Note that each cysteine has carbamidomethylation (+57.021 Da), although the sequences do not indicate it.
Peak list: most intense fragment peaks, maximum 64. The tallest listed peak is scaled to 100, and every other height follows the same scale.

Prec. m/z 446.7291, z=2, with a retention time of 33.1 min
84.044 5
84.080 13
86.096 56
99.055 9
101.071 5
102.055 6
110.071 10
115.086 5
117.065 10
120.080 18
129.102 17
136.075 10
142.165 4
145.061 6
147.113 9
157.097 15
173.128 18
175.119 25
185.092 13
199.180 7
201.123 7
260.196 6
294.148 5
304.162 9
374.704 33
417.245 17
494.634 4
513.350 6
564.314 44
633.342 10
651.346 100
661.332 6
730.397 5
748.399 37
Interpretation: GSPSFLER (prob. 0.99)
Calculated monoisotopic mass: 891.4450 Da | Error: -1.5 ppm | Intensity explained: 71% | Bonds covered: 6 of 7 | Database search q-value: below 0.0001 | Source protein: RFTS domain-containing protein (TGME49_228120, S8GFS8) | Location: 252-259 | Organism: Toxoplasma gondii | Order taken from the database: G1-S2
Peak assignments:
84.044 5 imm E-H2O
84.080 13 none
86.096 56 imm L/I
99.055 9 none
101.071 5 none
102.055 6 imm E
110.071 10 none
115.086 5 none
117.065 10 a2
120.080 18 imm F
129.102 17 none
136.075 10 none
142.165 4 none
145.061 6 b2
147.113 9 none
157.097 15 internal SP-CO
173.128 18 none
175.119 25 y1
185.092 13 internal SP
199.180 7 none
201.123 7 none
260.196 6 none
294.148 5 none
304.162 9 y2
374.704 33 y6²⁺
417.245 17 y3
494.634 4 none
513.350 6 none
564.314 44 y4
633.342 10 none
651.346 100 y5
661.332 6 none
730.397 5 none
748.399 37 y6

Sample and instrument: The specimen is from Toxoplasma gondii ME49. Sample details: strain: ME49; extract: in-gel tryptic digest. enzyme=trypsin. The instrument used was Orbitrap Eclipse.